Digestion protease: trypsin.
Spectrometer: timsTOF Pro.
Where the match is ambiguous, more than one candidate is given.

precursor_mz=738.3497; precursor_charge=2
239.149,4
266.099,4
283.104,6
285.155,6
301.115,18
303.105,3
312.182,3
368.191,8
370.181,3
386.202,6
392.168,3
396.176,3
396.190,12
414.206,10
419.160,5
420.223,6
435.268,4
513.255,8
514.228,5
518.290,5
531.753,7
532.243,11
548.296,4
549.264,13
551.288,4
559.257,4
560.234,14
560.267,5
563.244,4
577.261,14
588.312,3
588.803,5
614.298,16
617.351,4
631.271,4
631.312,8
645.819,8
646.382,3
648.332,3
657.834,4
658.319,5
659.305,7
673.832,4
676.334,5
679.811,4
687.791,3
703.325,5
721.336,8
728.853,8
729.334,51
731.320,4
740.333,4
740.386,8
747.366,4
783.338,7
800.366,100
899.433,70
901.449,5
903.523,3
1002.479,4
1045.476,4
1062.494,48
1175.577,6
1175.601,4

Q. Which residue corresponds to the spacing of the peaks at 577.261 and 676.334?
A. The difference is 99.073, which corresponds to valine (V), residue mass 99.068.

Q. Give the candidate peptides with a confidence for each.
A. {"EGNLYVADTSNHR": "99%"}

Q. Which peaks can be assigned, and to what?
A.
- b3-H2O, 283.10
- internal-GNL, 285.16
- b3, 301.12
- y2, 312.18
- a4, 386.20
- y7-NH3^2, 392.17
- b4-H2O, 396.19
- b4, 414.21
- y4, 513.26
- y9^2, 531.75
- a5, 549.26
- b5-H2O, 559.26
- b5-NH3, 560.23
- b5, 577.26
- y5, 614.30
- a6, 648.33
- b6-H2O, 658.32
- b6-NH3, 659.31
- y12^2, 673.83
- b6, 676.33
- y6, 729.33
- b7, 747.37
- y7-NH3, 783.34
- y7, 800.37
- y8, 899.43
- y9-NH3, 1045.48
- y9, 1062.49
- y10, 1175.58

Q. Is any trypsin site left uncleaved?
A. None were missed.

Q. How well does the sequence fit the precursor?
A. m/z calculated: 738.3473. Resulting error: +3.2 ppm.

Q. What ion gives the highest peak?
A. The ion observed at m/z 800.366 is y7. It represents the last 7 residues (ADTSNHR), charge 1+.